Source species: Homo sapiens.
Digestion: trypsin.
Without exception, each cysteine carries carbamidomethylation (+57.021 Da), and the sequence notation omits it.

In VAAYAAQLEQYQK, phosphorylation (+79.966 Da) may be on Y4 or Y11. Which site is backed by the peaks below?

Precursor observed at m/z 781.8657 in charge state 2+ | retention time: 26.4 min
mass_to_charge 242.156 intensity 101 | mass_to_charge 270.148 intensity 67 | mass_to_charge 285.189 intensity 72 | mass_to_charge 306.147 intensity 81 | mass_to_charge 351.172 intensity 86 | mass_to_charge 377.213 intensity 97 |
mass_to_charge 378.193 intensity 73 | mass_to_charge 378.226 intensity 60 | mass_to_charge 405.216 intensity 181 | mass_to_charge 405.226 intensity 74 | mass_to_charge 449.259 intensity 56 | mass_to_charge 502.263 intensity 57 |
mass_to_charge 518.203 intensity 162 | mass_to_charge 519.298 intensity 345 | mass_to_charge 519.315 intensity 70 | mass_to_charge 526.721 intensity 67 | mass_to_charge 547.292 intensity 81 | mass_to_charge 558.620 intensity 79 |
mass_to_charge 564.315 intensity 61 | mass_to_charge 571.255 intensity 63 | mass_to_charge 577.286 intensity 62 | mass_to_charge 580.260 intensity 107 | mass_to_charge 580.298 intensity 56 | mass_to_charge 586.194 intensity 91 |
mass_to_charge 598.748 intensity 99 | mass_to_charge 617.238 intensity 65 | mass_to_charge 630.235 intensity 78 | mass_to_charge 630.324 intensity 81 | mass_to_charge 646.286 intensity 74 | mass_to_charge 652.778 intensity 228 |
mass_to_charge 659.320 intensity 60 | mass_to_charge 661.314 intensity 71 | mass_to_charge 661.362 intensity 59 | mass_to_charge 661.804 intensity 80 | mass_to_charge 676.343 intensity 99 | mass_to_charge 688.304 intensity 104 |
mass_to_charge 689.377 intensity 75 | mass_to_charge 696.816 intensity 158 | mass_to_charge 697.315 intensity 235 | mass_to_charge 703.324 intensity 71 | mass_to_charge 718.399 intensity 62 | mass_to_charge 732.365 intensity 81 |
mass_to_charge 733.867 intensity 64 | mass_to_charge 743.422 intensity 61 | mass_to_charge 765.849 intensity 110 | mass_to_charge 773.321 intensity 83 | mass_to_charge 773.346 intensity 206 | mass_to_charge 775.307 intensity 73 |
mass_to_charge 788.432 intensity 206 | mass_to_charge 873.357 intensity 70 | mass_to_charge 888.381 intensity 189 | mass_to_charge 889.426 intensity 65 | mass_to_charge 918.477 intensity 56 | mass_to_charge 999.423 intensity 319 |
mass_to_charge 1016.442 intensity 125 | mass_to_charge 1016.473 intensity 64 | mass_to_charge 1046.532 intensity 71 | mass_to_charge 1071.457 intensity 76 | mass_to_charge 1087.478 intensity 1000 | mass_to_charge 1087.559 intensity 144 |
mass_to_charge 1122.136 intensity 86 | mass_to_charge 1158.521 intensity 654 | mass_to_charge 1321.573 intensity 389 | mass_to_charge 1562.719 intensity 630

The location is Y11: VAAYAAQLEQY[Phospho]QK. A modification at Y11 accounts for b8 at 788.432, y8 at 1087.478 and y9 at 1158.521, whereas one at Y4 does not.

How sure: 0.99
Identified fragments: AAY internal at 306.147 | b4 at 405.216 | y3 at 518.203 | b6 at 547.292 | y9-NH3++ at 571.255 | y10-NH3++ at 652.778 | y11-NH3++ at 688.304 | y11++ at 696.816 | y11++ isotope at 697.315 | p-NH3++ at 773.346 | y5 at 775.307 | b8 at 788.432 | y6 at 888.381 | y7-NH3 at 999.423 | y7 at 1016.442 | y8 at 1087.478 | y9 at 1158.521 | y10 at 1321.573 | p at 1562.719